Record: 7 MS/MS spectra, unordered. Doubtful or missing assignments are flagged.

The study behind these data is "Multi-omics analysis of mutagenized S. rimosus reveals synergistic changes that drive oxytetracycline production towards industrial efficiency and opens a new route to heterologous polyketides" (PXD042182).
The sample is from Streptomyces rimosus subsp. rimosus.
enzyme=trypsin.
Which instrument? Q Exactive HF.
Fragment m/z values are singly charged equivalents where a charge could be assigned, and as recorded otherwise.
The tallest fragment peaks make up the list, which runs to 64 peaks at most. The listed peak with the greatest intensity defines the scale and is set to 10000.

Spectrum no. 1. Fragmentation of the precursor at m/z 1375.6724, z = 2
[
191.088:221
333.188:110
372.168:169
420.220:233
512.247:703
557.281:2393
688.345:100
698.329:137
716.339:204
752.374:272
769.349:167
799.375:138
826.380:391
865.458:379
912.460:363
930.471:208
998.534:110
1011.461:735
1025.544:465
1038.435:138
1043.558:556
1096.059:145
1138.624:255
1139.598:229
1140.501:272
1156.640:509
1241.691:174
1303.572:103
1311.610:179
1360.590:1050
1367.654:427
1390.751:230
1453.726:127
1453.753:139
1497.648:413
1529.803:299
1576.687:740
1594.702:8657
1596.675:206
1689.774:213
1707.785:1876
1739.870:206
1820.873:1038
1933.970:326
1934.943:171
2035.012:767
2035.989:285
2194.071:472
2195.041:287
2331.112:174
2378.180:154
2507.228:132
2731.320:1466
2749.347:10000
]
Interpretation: WGQTSGVTLLLPHGYEGQGPDHSSAR (0.99)
Backbone bonds with an ion: 17 of 25; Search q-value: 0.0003; From protein: Multifunctional 2-oxoglutarate metabolism enzyme (kgd, A0ABY3YYC2)
Fragment assignments:
- y15, 1594.70
- y5, 557.28
- y16, 1707.79
- y13, 1360.59
- y17, 1820.87
- y19, 2035.01
- y15-H2O, 1576.69
- y10, 1011.46
- b10, 1043.56
- b11, 1156.64
- b21, 2194.07
- b10-H2O, 1025.54
- y14, 1497.65
- y8, 826.38
- b9-H2O, 912.46
- y18, 1933.97
- y11, 1140.50
- b11-H2O, 1138.62
- y4, 420.22
- b13, 1390.75
- y16-H2O, 1689.77
- b9, 930.47
- b16, 1739.87
- b7, 716.34
- b22, 2331.11
- b3, 372.17
- y21^2+, 1096.06
- b8-H2O, 799.38
- b7-H2O, 698.33
- y24, 2507.23
- y3, 333.19
- y12, 1303.57
- a7, 688.35

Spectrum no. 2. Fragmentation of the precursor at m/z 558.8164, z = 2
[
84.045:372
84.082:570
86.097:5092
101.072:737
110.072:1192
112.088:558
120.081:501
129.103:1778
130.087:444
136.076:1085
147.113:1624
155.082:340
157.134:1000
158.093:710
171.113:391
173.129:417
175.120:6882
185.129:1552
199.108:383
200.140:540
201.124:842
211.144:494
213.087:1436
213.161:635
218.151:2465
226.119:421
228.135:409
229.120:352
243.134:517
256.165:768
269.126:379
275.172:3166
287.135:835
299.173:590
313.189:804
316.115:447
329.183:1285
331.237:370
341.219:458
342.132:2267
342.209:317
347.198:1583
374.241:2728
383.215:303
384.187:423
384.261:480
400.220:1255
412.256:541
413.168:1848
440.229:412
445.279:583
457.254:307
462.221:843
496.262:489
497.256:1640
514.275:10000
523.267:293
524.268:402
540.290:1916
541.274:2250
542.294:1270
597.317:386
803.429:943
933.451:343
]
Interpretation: LSISTLTPER (0.55); alternatively VTQTAGDLIAK (0.10)
The fragments do not clearly separate these candidates.
Fragment assignments (top candidate):
- y1, 175.12
- imm L/I, 86.10
- y7, 803.43
- b2, 201.12
- y2-NH3, 287.14
- y1-NH3, 158.09
- y5-H2O^2+, 299.17
- imm R-NH3, 112.09
- y3-NH3, 384.19
- a2, 173.13
- imm E-H2O, 84.05

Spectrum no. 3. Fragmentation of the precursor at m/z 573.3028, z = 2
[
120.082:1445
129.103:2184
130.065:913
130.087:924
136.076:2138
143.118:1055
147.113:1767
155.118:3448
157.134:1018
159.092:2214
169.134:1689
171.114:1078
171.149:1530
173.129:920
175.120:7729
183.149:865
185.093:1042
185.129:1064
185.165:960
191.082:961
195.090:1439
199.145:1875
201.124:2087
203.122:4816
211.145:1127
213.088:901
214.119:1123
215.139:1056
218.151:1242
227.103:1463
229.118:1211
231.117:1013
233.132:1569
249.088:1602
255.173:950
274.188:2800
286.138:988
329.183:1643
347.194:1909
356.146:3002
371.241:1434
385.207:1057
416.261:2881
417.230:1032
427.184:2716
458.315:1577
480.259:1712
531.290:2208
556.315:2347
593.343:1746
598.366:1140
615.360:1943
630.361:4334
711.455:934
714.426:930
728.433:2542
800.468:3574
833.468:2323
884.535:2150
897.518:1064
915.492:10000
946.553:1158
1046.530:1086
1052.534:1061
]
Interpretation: VMDGLVDGALR (0.99)
Backbone bonds with an ion: 7 of 10; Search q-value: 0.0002; From protein: 6,7-dimethyl-8-ribityllumazine synthase (ribH, A0ABY3ZAE3)
Fragment assignments:
- y9, 915.49
- y1, 175.12
- a2, 203.12
- y6, 630.36
- y8, 800.47
- y4, 416.26
- y5, 531.29
- y10, 1046.53
- internal DGLV, 385.21
- b2, 231.12
- internal DGL, 286.14

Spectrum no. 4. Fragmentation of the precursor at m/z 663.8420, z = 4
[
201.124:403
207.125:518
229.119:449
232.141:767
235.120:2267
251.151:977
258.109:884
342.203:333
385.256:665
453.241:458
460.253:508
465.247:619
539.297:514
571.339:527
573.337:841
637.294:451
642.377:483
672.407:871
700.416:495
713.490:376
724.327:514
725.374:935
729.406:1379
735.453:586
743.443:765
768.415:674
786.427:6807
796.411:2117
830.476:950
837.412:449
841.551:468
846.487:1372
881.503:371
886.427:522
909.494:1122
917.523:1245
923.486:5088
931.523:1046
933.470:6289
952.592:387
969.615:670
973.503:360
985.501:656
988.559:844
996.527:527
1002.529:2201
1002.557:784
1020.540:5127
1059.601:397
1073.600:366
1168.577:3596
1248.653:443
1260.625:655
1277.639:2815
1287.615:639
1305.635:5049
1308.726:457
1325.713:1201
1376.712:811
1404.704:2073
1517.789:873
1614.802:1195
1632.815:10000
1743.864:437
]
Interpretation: RPTPSWALSGDHVLDPHGSAWPIR (0.99)
Backbone bonds with an ion: 16 of 23; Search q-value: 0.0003; From protein: Lipid II isoglutaminyl synthase (glutamine-hydrolyzing) subunit MurT (murT, A0ABY3ZEP3)
Fragment assignments:
- b15, 1632.82
- y7, 786.43
- y9, 1020.54
- y8, 923.49
- b12, 1305.64
- b11, 1168.58
- a12, 1277.64
- internal PH, 235.12
- y9-H2O, 1002.53
- b7, 796.41
- b13, 1404.70
- y6, 729.41
- b15-H2O, 1614.80
- b8, 909.49
- b6, 725.37
- b14, 1517.79
- a13, 1376.71
- y7-H2O, 768.42
- y3, 385.26
- b12-H2O, 1287.62
- internal DHVL, 465.25
- y4, 571.34
- b9, 996.53
- internal PH-CO, 207.13
- b5, 539.30
- y5, 642.38
- y8-H2O^2+, 453.24
- internal LD, 229.12
- y11, 1248.65
- y16, 1743.86
- internal LS, 201.12
- a8, 881.50

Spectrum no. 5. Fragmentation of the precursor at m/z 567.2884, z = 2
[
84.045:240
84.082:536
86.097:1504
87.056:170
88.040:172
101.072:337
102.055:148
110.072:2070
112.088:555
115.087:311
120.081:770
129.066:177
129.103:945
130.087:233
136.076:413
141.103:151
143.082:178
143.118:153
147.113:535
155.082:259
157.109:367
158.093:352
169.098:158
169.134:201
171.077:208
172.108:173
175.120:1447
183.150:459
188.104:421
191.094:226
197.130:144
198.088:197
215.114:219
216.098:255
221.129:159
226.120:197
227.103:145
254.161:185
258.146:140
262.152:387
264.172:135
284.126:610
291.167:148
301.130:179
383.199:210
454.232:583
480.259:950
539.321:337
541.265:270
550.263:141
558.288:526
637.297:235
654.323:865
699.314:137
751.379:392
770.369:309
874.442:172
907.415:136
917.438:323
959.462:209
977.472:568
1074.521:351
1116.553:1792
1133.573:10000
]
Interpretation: RPEGVDFTGR (0.99)
Backbone bonds with an ion: 5 of 9; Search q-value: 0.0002; From protein: Acyl-CoA dehydrogenase (acdA2, A0ABY3YU64)
Fragment assignments:
- prec, 1133.57
- y1, 175.12
- y4, 480.26
- b6, 654.32
- imm F, 120.08
- y9, 977.47
- imm R-NH3, 112.09
- prec-H2O^2+, 558.29
- y7, 751.38
- y1-H2O, 157.11
- y1-NH3, 158.09
- imm E-H2O, 84.05
- b6-NH3, 637.30
- y2-NH3, 215.11
- b9, 959.46
- b2, 254.16
- imm D, 88.04
- imm E, 102.06

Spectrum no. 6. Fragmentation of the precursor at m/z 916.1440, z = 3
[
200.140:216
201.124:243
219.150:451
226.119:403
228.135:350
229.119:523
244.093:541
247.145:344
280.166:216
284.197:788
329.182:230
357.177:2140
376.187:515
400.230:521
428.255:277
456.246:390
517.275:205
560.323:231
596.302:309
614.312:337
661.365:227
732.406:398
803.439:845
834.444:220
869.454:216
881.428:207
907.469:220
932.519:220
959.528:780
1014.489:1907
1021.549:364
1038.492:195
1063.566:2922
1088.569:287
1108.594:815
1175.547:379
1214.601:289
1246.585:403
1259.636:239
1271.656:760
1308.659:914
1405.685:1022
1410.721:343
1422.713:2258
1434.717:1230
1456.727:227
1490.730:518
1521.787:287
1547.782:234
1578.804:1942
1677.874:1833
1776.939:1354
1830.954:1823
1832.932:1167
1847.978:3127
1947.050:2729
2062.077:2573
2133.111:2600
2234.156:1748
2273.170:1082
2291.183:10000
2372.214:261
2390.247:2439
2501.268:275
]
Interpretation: LDQVGTADVAVVGVPFDTGVSYRPGAR (0.99)
Backbone bonds with an ion: 16 of 26; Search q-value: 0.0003; From protein: Guanidinobutyrase (gbh2, A0ABY3Z6B3)
Fragment assignments:
- y23, 2291.18
- y18, 1847.98
- y10, 1063.57
- y19, 1947.05
- y21, 2133.11
- y20, 2062.08
- y24, 2390.25
- y13, 1422.71
- b3, 357.18
- y15, 1578.80
- y16, 1677.87
- y18-NH3, 1830.95
- y22, 2234.16
- y17, 1776.94
- y23-H2O, 2273.17
- y13-NH3, 1405.69
- y26-NH3^2+, 1308.66
- internal DQ, 244.09
- b2, 229.12
- y4, 400.23
- internal PGA, 226.12
- b4, 456.25
- internal QV, 228.14
- b6, 614.31
- b6-H2O, 596.30
- y14, 1521.79
- b25, 2501.27
- a2, 201.12
- a3, 329.18
- internal QV-CO, 200.14

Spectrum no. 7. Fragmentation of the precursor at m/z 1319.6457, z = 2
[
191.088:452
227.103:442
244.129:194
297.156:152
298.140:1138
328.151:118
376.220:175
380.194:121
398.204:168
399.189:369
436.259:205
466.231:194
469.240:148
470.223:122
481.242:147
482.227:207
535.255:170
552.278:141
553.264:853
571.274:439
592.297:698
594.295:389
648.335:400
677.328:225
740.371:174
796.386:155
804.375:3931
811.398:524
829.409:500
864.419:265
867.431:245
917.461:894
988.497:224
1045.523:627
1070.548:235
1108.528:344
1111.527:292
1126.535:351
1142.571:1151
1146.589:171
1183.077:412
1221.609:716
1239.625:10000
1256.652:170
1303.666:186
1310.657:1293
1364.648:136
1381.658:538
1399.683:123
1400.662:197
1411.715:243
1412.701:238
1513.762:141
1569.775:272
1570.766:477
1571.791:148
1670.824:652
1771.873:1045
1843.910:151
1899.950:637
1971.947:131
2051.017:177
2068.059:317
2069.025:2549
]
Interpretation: TATPEAPAGATTGTTAPPGALPDSEQTK (0.99)
Backbone bonds with an ion: 18 of 27; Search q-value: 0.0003; From protein: D-alanyl-D-alanine carboxypeptidase DacF (dacF, A0ABY3Z4N3)
Fragment assignments:
- y12, 1239.63
- y7, 804.38
- y13, 1310.66
- y11, 1142.57
- internal PEA, 298.14
- y18, 1771.87
- y8, 917.46
- b6-H2O, 553.26
- y12-H2O, 1221.61
- y5, 592.30
- y17, 1670.82
- y20, 1899.95
- y10, 1045.52
- b16-H2O, 1381.66
- y16 M+1, 1570.77
- internal PE, 227.10
- b6, 571.27
- y25^2+, 1183.08
- internal ATPE, 399.19
- b13, 1126.54
- b13-H2O, 1108.53
- y22, 2068.06
- y16, 1569.78
- b10, 867.43
- y14, 1411.72
- y9, 988.50
- b5-H2O, 482.23
- internal PPGAL, 436.26
- internal PEAPA, 466.23
- y22-NH3, 2051.02
- y3, 376.22
- internal PAGAT, 398.20
- b9, 796.39
- internal APAG, 297.16
- b16, 1399.68
- internal TPE, 328.15